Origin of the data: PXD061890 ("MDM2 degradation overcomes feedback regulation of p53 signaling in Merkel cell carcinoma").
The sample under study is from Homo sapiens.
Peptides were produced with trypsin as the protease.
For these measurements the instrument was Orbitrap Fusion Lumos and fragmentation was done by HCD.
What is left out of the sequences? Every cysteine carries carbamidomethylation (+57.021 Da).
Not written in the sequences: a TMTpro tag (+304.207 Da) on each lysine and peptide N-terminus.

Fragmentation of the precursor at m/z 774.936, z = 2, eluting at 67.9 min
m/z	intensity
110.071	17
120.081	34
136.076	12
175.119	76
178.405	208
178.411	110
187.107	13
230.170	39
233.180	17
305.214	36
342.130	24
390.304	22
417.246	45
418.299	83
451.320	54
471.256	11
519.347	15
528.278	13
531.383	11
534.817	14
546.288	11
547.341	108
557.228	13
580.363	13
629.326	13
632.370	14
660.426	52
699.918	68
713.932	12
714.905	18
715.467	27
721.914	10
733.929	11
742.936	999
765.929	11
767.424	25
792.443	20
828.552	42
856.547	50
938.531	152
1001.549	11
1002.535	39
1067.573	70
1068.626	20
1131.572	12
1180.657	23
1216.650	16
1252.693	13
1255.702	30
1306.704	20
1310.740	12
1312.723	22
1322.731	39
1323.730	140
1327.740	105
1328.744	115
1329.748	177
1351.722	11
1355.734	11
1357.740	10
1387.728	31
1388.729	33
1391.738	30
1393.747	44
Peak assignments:
y1 +R	175.12
y3 +LE	417.25
y4 +E	546.29
y8	1002.54
y9 +E	1131.57
b1 +L	418.30
b2 +E	547.34
b5 +PVI	856.55
y4-H2O	528.28
y5-CH4SO	629.33
y8-CH4SO	938.53
y9-CH4SO	1067.57
b7-CH4SO	1068.63
a1	390.30
a2	519.35
a5	828.55
prec-CH4SO 2+	742.94
prec-H2O 2+	765.93
cleaved tag	305.21
Best candidate: LEPVIM[+15.9949]ELER (0.90)
Modified residues: oxidation on M6
Chemical formula: C62[13C]7H118N14[15N]2O21S
Theoretical neutral mass: 1547.8554 Da
Observed mass: 1547.857 Da
Order not fixed by the main ion series: P3-I5, L8-E9